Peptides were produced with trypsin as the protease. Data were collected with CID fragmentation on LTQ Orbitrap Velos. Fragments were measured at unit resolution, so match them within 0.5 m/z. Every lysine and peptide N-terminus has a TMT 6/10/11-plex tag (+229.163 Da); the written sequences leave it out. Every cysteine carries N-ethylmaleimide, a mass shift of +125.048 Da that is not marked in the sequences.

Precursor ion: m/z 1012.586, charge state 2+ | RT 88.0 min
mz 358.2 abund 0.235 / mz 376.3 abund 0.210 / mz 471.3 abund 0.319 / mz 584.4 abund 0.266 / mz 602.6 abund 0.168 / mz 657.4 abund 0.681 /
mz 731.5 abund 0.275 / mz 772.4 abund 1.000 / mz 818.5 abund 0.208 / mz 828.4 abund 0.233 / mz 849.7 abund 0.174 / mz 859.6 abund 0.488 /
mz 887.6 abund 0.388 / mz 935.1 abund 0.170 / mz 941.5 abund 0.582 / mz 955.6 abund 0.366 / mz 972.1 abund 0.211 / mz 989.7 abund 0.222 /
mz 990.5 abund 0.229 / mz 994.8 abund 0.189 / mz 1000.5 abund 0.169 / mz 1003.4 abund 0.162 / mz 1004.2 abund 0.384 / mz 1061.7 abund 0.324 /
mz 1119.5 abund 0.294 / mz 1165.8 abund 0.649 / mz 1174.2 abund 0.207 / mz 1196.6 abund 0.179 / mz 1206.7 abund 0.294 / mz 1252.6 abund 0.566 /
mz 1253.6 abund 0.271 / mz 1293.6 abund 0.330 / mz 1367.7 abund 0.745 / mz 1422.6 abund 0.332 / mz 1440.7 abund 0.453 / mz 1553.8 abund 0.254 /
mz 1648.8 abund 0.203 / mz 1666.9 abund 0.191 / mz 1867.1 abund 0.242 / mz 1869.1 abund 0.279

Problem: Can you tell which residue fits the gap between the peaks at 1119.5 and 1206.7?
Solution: They sit 87.2 apart, and that matches serine (S) (residue mass 87.0).

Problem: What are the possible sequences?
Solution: QIIFSSLFSPQGNK (high, 99%)

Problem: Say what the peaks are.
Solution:
358.2 b1+
376.3 y1+
471.3 b2+
584.4 b3+
657.4 y4-H2O+
731.5 b4+
772.4 y5+
818.5 b5+
859.6 y6+
887.6 b6-H2O+
990.5 a7+
1000.5 b7-H2O+
1003.4 prec-H2O++
1119.5 y8+
1165.8 b8+
1206.7 y9+
1252.6 b9+
1253.6 b9+ isotope
1293.6 y10+
1440.7 y11+
1553.8 y12+
1648.8 b13+
1666.9 y13+

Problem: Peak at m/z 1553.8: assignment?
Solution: mz=1553.8; ion=y12+; description=the last 12 residues (IFSSLFSPQGNK), charge 1+

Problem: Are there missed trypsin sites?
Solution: No.